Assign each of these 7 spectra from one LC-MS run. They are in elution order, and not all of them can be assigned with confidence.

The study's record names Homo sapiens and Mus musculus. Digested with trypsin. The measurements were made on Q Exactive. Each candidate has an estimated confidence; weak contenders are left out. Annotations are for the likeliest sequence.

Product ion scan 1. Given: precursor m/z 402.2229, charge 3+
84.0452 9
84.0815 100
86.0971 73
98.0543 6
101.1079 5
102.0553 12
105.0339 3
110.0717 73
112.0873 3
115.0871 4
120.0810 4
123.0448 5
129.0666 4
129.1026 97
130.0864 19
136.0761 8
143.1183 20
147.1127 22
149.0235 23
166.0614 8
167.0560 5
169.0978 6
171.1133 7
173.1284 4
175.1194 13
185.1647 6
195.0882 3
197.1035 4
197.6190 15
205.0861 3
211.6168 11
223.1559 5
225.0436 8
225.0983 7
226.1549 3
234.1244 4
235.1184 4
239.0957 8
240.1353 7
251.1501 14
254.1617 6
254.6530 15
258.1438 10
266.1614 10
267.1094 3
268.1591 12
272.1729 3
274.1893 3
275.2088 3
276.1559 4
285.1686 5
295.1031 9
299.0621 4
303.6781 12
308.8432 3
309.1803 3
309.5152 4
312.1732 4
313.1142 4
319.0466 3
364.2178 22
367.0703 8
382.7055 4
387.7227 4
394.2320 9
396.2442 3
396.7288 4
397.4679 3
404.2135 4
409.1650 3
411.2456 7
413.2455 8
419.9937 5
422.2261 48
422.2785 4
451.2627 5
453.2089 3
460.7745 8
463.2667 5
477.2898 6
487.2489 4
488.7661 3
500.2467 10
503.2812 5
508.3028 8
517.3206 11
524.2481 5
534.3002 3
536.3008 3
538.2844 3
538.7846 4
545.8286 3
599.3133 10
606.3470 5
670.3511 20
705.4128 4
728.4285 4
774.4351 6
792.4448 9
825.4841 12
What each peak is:
84.0452: Imm-E-H2O
84.0815: Imm-K-NH3
86.0971: Imm-L/I
101.1079: Imm-K
102.0553: Imm-E
110.0717: Imm-H
112.0873: Imm-R-NH3
129.1026: y1-H2O
130.0864: y1-NH3
147.1127: y1
211.6168: b3++
258.1438: y2-H2O
268.1591: b4++
276.1559: y2
285.1686: b2
303.6781: b5++
387.7227: b7-H2O++
394.2320: a3
396.7288: b7++
404.2135: b3-H2O
422.2261: b3
453.2089: VSHE internal
500.2467: y4
599.3133: y5
606.3470: b5
670.3511: y6
705.4128: b6
774.4351: b7-H2O
792.4448: b7
Top hit: RQHLAVSHEK
Reliability: 0.99
Alternatives: -

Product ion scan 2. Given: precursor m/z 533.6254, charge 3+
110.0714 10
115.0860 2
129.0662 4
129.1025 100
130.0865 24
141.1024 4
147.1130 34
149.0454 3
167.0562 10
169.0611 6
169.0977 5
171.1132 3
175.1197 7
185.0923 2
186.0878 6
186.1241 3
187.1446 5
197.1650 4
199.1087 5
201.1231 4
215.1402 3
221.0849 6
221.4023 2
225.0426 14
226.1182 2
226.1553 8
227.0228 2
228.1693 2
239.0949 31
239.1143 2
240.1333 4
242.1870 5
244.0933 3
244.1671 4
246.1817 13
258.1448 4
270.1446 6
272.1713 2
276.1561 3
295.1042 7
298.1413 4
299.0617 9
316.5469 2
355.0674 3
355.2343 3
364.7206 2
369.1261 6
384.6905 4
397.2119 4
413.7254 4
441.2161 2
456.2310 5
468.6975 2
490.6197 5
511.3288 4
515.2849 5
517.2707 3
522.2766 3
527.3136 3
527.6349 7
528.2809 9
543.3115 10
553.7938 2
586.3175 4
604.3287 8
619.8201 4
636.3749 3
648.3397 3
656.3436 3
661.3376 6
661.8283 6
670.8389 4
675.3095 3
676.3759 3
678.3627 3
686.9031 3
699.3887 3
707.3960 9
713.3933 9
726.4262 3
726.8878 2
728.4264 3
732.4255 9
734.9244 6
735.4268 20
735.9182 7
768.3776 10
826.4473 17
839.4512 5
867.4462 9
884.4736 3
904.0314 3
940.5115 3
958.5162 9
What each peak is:
129.1025: y1-H2O
130.0865: y1-NH3
147.1130: y1
169.0611: b2-NH3
186.0878: b2
242.1870: y2-H2O
384.6905: b7++
456.2310: b4
515.2849: y9-NH3++
553.7938: b10-H2O++
586.3175: y5-H2O
604.3287: y5
619.8201: b11++
661.3376: b12-H2O++
661.8283: b12-NH3++
707.3960: y12++
726.8878: b13++
732.4255: y6
768.3776: b7
839.4512: a8
867.4462: b8
Top hit: GQNRPTNVKENTIK
Reliability: 0.99
Alternatives: -

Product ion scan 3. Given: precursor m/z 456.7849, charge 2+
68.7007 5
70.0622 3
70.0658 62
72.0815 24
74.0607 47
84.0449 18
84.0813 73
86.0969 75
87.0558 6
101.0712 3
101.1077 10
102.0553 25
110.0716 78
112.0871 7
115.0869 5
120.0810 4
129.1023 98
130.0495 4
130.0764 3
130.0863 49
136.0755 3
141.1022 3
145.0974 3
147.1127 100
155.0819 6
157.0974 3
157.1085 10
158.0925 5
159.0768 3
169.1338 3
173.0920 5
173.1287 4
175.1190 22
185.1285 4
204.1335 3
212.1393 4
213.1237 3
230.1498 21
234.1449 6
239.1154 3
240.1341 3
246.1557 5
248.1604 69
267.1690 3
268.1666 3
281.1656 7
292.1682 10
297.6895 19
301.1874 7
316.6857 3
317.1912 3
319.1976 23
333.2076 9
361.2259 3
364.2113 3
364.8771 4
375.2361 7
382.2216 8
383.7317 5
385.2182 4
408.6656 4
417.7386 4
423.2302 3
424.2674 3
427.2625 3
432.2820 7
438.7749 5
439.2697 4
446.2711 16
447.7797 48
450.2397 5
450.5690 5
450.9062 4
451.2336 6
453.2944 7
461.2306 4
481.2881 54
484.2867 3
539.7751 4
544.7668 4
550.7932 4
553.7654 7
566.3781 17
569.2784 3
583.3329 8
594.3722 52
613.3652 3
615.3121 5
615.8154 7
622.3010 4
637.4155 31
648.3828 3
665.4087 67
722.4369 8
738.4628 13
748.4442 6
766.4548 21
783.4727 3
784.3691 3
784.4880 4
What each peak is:
70.0658: Imm-P
72.0815: Imm-V
74.0607: Imm-T
84.0449: Imm-Q-NH3
84.0813: Imm-K-NH3
86.0969: Imm-L/I
101.0712: Imm-Q
101.1077: Imm-K
112.0871: Imm-R-NH3
129.1023: y1-H2O
130.0863: y1-NH3
145.0974: AT-CO internal
147.1127: y1
155.0819: AT-H2O internal
173.0920: AT internal
185.1285: LA internal
230.1498: y2-H2O
248.1604: y2
297.6895: b5++
301.1874: y3-H2O
319.1976: y3
333.2076: b6++
383.7317: b7++
432.2820: y4
447.7797: p-H2O++
453.2944: a4
481.2881: b4
566.3781: a5
594.3722: b5
637.4155: a6
648.3828: b6-NH3
665.4087: b6
738.4628: a7
748.4442: b7-H2O
766.4548: b7
Top hit: RVQPLATK
Reliability: 0.60
Alternatives: RVQLPATK 0.15
The order of two neighbouring residues is in doubt.

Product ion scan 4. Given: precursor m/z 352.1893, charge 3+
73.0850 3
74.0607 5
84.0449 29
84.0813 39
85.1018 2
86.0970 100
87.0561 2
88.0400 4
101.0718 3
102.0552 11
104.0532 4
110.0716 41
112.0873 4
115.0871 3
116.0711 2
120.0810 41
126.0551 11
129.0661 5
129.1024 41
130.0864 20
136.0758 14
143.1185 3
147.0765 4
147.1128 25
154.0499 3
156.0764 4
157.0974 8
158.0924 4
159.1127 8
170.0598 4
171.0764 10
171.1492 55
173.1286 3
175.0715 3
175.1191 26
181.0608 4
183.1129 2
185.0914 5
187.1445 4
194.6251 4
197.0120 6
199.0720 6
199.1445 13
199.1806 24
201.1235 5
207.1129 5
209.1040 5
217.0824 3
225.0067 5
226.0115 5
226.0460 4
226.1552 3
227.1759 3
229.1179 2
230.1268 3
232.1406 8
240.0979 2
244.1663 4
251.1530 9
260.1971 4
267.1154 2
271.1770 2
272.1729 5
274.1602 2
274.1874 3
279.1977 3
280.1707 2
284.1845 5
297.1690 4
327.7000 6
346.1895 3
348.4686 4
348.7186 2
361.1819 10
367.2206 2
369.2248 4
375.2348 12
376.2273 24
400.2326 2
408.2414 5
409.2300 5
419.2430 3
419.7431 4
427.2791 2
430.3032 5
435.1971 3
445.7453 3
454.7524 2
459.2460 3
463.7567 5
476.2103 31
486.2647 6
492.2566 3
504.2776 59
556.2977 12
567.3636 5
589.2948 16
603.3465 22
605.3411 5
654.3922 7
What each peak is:
74.0607: y1++
84.0449: Imm-E-H2O
84.0813: Imm-K-NH3
86.0970: Imm-L/I
102.0552: a1
110.0716: Imm-H
129.1024: y1-H2O
130.0864: y1-NH3
147.1128: y1
187.1445: y3++
199.0720: b2-H2O
217.0824: b2
251.1530: y7+++
260.1971: y2
284.1845: y5++
327.7000: y6++
346.1895: p-H2O+++
367.2206: y7-H2O++
376.2273: y7++
419.7431: y8++
430.3032: y4
492.2566: PSHGL internal
567.3636: y5
605.3411: PSHGLL internal
654.3922: y6
Top hit: ESSPSHGLLK
Reliability: 0.99
Alternatives: -

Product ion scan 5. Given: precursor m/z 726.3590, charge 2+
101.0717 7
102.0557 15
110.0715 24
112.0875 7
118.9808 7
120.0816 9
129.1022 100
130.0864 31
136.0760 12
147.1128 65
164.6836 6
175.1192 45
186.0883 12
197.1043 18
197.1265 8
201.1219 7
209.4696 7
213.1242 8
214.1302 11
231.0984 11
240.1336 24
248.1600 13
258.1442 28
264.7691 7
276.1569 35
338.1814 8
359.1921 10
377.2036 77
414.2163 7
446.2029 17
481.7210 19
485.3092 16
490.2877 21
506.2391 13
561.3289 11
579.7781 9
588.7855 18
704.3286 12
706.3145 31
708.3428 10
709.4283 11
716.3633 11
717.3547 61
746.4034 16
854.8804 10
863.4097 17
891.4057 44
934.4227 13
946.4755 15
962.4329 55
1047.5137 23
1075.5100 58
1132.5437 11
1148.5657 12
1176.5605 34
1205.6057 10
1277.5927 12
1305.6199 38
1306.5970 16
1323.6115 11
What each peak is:
101.0717: Imm-Q
102.0557: Imm-E
112.0875: Imm-R-NH3
129.1022: y1-H2O
130.0864: y1-NH3
136.0760: Imm-Y
147.1128: y1
186.0883: GQ internal
197.1043: b2-NH3
214.1302: b2
231.0984: TE internal
258.1442: y2-H2O
276.1569: y2
359.1921: y3-H2O
377.2036: y3
446.2029: b8++
481.7210: b9++
490.2877: y4
506.2391: b4
561.3289: y5
579.7781: b11-H2O++
588.7855: b11++
706.3145: b6
717.3547: p-H2O++
746.4034: y7
891.4057: b8
946.4755: y9
962.4329: b9
1075.5100: b10
1148.5657: a11
1176.5605: b11
1305.6199: b12
Top hit: GRYEAEGQALTEK
Reliability: 0.99
Alternatives: -

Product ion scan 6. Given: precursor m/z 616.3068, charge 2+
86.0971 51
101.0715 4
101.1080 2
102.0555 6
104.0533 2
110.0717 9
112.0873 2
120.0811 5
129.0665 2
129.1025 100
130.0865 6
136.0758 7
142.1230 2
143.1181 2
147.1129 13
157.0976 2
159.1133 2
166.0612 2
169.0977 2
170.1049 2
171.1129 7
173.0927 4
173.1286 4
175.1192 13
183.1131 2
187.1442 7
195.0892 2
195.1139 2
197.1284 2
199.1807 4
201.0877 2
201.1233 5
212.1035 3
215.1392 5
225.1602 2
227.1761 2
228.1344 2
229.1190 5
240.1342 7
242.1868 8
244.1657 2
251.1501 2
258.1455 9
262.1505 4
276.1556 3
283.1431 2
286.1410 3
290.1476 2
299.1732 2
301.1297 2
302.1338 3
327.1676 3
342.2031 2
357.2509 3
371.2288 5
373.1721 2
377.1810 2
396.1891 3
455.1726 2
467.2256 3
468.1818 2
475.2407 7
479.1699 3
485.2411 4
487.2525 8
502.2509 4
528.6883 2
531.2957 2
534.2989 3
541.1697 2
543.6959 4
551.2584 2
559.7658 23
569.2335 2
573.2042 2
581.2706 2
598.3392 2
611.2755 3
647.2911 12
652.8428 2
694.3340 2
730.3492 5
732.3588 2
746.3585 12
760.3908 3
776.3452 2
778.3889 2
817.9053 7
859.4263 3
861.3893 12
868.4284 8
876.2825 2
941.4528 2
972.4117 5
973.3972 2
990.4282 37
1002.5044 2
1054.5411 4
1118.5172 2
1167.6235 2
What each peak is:
86.0971: Imm-L/I
101.1080: Imm-K
102.0555: Imm-E
112.0873: Imm-R-NH3
175.1192: y1
225.1602: b2-NH3
242.1868: b2
371.2288: b3
373.1721: KED internal
475.2407: y3
559.7658: y9++
647.2911: y5
746.3585: y6
861.3893: y7
972.4117: y8-H2O
973.3972: y8-NH3
990.4282: y8
1118.5172: y9
Top hit: IKEDVGDNWR
Reliability: 0.99
Alternatives: -

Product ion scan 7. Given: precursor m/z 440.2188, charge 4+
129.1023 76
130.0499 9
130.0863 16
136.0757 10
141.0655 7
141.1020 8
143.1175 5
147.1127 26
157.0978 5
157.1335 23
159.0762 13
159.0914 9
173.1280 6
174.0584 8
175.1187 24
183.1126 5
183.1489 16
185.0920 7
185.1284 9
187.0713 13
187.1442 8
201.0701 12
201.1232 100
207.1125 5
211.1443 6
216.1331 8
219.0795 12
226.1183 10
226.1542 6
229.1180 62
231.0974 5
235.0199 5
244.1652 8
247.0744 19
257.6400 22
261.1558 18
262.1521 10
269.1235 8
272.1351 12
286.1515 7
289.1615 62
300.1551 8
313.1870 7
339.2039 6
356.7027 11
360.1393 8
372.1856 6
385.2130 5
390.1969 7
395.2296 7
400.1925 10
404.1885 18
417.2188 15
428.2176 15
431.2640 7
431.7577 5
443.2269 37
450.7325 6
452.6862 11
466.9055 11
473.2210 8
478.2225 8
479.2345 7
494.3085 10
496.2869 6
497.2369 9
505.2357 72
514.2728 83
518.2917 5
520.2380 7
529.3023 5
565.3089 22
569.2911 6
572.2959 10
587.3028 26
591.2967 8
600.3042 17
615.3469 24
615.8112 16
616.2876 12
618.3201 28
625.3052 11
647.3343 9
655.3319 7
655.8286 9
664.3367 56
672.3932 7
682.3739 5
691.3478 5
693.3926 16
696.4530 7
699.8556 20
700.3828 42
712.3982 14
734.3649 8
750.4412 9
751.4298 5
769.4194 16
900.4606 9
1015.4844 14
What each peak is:
129.1023: y1-H2O
130.0863: y1-NH3
147.1127: y1
219.0795: a2
247.0744: b2
261.1558: y2
300.1551: DLA internal
313.1870: PSK internal
356.7027: y6++
372.1856: y3-H2O
385.2130: y7++
390.1969: y3
443.2269: y12+++
450.7325: y8++
466.9055: y13+++
518.2917: y4
572.2959: y10++
615.3469: y5
615.8112: y11++
655.3319: y12-H2O++
655.8286: y12-NH3++
664.3367: y12++
691.3478: y13-NH3++
699.8556: y13++
712.3982: y6
769.4194: y7
900.4606: y8
1015.4844: y9
Top hit: MDLAPSKDMGPPKENK
Reliability: 0.99
Alternatives: -